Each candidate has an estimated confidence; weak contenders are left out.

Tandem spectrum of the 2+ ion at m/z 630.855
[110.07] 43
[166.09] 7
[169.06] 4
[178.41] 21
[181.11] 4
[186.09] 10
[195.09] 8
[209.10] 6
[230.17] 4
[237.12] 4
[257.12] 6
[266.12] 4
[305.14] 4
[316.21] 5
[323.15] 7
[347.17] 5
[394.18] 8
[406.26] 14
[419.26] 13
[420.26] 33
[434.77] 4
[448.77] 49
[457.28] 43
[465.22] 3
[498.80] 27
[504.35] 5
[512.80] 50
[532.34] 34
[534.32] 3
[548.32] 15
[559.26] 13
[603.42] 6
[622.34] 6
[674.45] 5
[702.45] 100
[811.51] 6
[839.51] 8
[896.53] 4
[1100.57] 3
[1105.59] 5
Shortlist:
1. [TMTpro]-NLVAHGQAF	99%
Modified residues: a TMTpro tag on the N-terminus
Formula: C51[13C]7H90N14[15N]2O15
Calculated mass: 1259.6947 Da
Explained intensity: 77%
Bond coverage: 7 of 8
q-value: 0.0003
Organism: Homo sapiens
Residues whose order the peaks leave open: V3-A4
Ion assignments:
imm. H: 110.07
y1: 166.09
AH-CO internal: 181.11
GQ internal: 186.09
HG internal: 195.09
AH internal: 209.10
y2: 237.12
GQA internal: 257.12
AHG internal: 266.12
HGQ internal: 323.15
y3-H2O: 347.17
AHGQ internal: 394.18
b1: 419.26
b5 2+: 420.26
b6 2+: 448.77
a2: 504.35
b7 2+: 512.80
b2: 532.34
b8 2+: 548.32
y5: 559.26
a3: 603.42
parent-NH3 2+: 622.34
a4: 674.45
b4: 702.45
a5: 811.51
b5: 839.51
b6: 896.53

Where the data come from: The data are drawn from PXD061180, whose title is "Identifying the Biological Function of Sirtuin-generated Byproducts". The sample analysed here came from Homo sapiens. The protein sample was treated with trypsin for digestion. Precursors were fragmented using HCD; instrument: Orbitrap Fusion Lumos.